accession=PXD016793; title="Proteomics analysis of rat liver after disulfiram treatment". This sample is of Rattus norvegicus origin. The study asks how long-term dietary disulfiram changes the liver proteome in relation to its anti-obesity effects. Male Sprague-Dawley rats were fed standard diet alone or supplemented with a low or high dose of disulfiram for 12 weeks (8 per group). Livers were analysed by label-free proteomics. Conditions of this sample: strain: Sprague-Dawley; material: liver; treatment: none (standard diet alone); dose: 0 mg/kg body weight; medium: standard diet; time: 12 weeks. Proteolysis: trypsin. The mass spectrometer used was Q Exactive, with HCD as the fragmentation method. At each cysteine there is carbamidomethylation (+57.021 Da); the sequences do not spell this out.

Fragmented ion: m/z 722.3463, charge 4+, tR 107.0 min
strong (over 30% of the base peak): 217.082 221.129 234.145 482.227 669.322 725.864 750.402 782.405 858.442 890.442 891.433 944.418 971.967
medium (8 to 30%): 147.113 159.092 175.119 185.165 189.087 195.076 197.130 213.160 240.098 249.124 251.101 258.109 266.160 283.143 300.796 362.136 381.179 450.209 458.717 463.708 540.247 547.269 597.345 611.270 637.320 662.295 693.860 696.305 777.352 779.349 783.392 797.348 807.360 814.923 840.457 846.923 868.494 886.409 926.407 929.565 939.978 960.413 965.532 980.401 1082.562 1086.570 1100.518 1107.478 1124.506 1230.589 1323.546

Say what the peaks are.
y1 = 147.113, W immonium = 159.092, int. DT-CO = 189.087, int. DT = 217.082, int. TF-CO = 221.129, y2 = 234.145, int. TF = 249.124, int. YS = 251.101, b2 = 266.160, y3 = 381.179, y8++ = 463.708, y4 = 482.227, y5-CH4SO = 547.269, y5 = 611.270, y12-CH4SO++ = 637.320, b10++ = 662.295, y12++ = 669.322, y13-CH4SO++ = 693.860, b5 = 696.305, y13++ = 725.864, y14-CH4SO++ = 750.402, b6-H2O = 779.349, y14++ = 782.405, b6 = 797.348, y7-H2O = 807.360, y15-CH4SO++ = 814.923, y15++ = 846.923, y16-CH4SO++ = 858.442, y16++ = 890.442, y8 = 926.407, y17-CH4SO++ = 939.978, b7 = 944.418, y17++ = 971.967, b8 = 1107.478, y10 = 1124.506, b10 = 1323.546

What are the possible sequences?
HKEWDTFYSEILGRPTTVDETM(ox)SK (secure, 99%)